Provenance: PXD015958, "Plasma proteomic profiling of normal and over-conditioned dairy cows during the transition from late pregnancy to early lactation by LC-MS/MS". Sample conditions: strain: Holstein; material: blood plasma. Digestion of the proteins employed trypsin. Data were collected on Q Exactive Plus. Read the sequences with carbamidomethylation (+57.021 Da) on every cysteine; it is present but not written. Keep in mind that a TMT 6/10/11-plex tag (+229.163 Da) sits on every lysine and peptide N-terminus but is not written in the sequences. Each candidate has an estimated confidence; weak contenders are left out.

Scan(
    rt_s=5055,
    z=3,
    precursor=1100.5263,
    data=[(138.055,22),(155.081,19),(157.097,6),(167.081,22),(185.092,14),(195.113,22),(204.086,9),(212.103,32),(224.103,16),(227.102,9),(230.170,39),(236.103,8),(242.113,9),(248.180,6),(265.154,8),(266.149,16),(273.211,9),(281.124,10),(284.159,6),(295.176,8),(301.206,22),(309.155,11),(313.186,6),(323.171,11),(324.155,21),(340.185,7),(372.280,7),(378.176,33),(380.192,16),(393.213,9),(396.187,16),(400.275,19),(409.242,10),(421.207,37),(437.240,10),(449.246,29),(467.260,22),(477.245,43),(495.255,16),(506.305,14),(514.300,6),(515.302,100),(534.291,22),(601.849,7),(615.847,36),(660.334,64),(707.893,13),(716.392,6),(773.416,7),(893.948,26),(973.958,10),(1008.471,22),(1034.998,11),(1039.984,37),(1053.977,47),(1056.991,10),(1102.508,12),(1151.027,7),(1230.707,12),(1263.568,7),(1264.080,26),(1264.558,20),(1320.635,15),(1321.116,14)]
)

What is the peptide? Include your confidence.
- AVDPTCKPSPCDCCPPPELPGGPSVF (99%)

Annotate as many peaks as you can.
265.154: y2, 449.246: y4, 660.334: y7, 773.416: y8, 301.206: b1, 400.275: b2, 515.302: b3, 1230.707: b7, 615.847: b7²⁺, 707.893: b9²⁺, 893.948: b12²⁺, 973.958: b13²⁺, 1053.977: b14²⁺, 1102.508: b15²⁺, 1151.027: b16²⁺, 1264.080: b18²⁺, 1320.635: b19²⁺, 273.211: a1, 372.280: a2, 212.103: internal-PGG, 224.103: internal-GPS-H2O, 242.113: internal-GPS, 266.149: internal-PSV-H2O, 284.159: internal-PSV, 309.155: internal-PGGP, 324.155: internal-PPE, 340.185: internal-PEL, 396.187: internal-PGGPS, 421.207: internal-PPPE, 437.240: internal-PPEL, 495.255: internal-PGGPSV, 534.291: internal-PPPEL, 716.392: internal-PTCK, 230.170: tag ion

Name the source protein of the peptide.
Ig-like domain-containing protein (A0A3Q1M3L6), residues 122 to 147.